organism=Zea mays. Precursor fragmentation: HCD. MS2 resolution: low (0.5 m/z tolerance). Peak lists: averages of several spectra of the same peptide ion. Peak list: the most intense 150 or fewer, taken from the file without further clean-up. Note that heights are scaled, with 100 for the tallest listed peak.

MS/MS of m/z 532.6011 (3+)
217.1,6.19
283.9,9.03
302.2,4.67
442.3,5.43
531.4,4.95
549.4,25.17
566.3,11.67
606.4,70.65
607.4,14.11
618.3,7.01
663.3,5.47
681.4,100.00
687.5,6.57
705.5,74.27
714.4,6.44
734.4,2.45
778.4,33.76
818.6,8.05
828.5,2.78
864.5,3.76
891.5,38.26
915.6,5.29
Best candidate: RFDM(+15.99)DPLVGPFGTK (prob. 90%)
PTMs: oxidation on M4; Bonds covered: 6 of 13; Residues whose order the peaks leave open: R1-M4, P10-K14
Fragment matches: b4^2 at 283.9, y5 at 549.4, b4 at 566.3, y6 at 606.4, y6 M+1 at 607.4, b5-H2O at 663.3, b5 at 681.4, y7-H2O at 687.5, y7 at 705.5, b6 at 778.4, y8 at 818.6, b7 at 891.5, y9 at 915.6